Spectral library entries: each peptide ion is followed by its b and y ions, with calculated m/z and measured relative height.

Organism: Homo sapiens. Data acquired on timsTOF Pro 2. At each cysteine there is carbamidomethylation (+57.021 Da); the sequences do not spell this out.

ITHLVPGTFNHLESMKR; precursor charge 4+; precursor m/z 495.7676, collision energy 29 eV
352.198 588 b3
359.716 149 b7^2+
450.740 489 y7^2+
465.282 673 b4
507.761 205 y8^2+
521.286 411 y4
564.350 71 b5
581.295 701 y9^2+
631.819 142 y10^2+
650.329 999 y5
660.330 347 y11^2+
708.856 617 y12^2+
758.390 71 y13^2+
763.413 553 y6
900.472 290 y7
1014.515 71 y8

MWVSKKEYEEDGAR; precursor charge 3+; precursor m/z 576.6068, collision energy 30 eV
303.178 554 y3
318.127 315 b2
417.195 565 b3
418.204 261 y4
547.247 739 y5
548.749 293 y9^2+
591.287 478 b9^2+
612.796 999 y10^2+
656.312 673 y11^2+
676.290 510 y6
705.847 815 y12^2+
760.417 271 b6
798.886 576 y13^2+
839.353 217 y7
968.396 749 y8
1096.491 195 y9
1224.585 239 y10
1311.618 304 y11

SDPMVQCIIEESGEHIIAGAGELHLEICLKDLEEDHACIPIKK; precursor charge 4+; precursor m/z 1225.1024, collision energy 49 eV
300.119 999 b3
431.159 375 b4
485.345 687 y4
530.228 406 b5
541.295 765 y9^2+
598.429 390 y5
658.286 172 b6
758.459 156 y6
818.317 172 b7
931.401 406 b8
984.998 187 y16^2+
1344.144 531 b25^2+
1452.752 609 y12
1480.254 796 y26^2+
1536.797 156 y27^2+
1567.778 156 y13

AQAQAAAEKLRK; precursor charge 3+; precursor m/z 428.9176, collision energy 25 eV
271.140 576 b3
303.214 228 y2
372.740 282 y6^2+
408.259 391 y7^2+
416.298 467 y3
443.777 467 y8^2+
507.806 532 y9^2+
543.325 999 y10^2+
544.393 586 y4
607.354 282 y11^2+
673.436 489 y5
744.473 608 y6
815.510 695 y7
886.547 554 y8

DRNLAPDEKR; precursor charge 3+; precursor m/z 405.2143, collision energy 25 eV
303.214 451 y2
358.190 560 y6^2+
386.178 682 b3
432.257 463 y3
499.262 560 b4
547.283 134 y4
570.299 999 b5
644.336 426 y5
667.352 634 b6